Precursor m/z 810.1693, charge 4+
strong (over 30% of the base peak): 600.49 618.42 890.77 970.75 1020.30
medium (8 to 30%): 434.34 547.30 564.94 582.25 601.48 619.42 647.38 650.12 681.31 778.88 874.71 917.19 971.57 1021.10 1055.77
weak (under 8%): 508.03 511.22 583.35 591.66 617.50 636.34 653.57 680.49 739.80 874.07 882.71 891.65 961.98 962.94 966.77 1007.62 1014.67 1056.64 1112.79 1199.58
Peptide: [iTRAQ8plex]-EIAPGNQNAVC[Carbamidomethyl]GDEGDM[Dioxidation]IFK[iTRAQ8plex]K[iTRAQ8plex] (probable, 85%) or none of these (unlikely, 15%)
Modifications: an iTRAQ 8-plex tag on the N-terminus, carbamidomethylation on C11, dioxidation on M17, an iTRAQ 8-plex tag on K20 and an iTRAQ 8-plex tag on K21
Formula: C117[13C]21H225N36[15N]3O45S2
Theoretical neutral mass: 3236.6574 Da
Matched intensity: 68%
Backbone bonds with an ion: 8 of 20
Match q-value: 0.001
Source protein: Synaptotagmin-like protein 4 (Sytl4, Q8VHQ7)
Protein positions: 240-260
Measured neutral mass: 3236.648 Da
Stretches of unproven order: E1-I2, P4-Q7, G12-D16, M17-K21
Peak assignments:
m/z 434.34: b1 or y1-NH3
m/z 547.30: b2
m/z 564.94: b8++
m/z 600.49: b3-H2O or b9++
m/z 618.42: b3
m/z 619.42: b3 isotope
m/z 647.38: y11+++
m/z 650.12: b10++
m/z 680.49: y12+++
m/z 890.77: y10++
m/z 966.77: b16++
m/z 970.75: y11++
m/z 1014.67: b7
m/z 1020.30: y12++
m/z 1055.77: y13++
m/z 1112.79: y14++
m/z 1199.58: b9

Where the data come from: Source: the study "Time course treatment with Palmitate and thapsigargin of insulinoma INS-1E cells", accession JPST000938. Sample origin: Rattus rattus. Sample details: material: INS-1E insulinoma cells; strain: INS-1E. Proteolysis: trypsin. Fragmentation: CID; instrument: LTQ Orbitrap Velos. Fragment tolerance: 0.5 m/z.